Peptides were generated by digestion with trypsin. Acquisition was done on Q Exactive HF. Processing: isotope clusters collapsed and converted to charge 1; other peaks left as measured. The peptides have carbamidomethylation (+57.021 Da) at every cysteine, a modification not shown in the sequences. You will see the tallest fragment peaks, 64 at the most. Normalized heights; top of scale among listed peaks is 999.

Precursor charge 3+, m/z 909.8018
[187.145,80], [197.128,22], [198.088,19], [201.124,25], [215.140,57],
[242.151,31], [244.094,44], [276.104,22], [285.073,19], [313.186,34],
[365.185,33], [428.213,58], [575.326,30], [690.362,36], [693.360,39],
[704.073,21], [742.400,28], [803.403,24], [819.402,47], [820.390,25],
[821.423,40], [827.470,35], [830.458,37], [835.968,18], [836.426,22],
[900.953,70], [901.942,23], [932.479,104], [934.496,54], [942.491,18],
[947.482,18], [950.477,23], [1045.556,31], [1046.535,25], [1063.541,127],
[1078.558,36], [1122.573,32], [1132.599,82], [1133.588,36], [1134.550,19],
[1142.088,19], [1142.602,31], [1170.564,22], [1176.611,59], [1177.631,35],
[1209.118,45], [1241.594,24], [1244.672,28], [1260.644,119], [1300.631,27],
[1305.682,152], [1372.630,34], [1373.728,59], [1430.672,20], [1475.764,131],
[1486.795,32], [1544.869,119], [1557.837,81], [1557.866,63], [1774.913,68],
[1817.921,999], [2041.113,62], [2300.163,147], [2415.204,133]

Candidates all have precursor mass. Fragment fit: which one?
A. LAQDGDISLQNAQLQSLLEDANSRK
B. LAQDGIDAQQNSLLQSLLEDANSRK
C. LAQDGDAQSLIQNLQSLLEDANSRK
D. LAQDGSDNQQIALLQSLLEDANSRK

D

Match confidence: secure
Identified fragments: b3 313.186, b4 428.213, y5 575.326, y6 690.362, y7 819.402, y15-NH3^2 827.470, y15^2 835.968, y8 932.479, y9 1045.556, y19^2 1078.558, y10 1132.599, y21-NH3^2 1142.088, b12 1241.594, y11 1260.644, y12 1373.728, y13 1486.795, y14 1557.866, y18 2041.113, y21 2300.163, y22 2415.204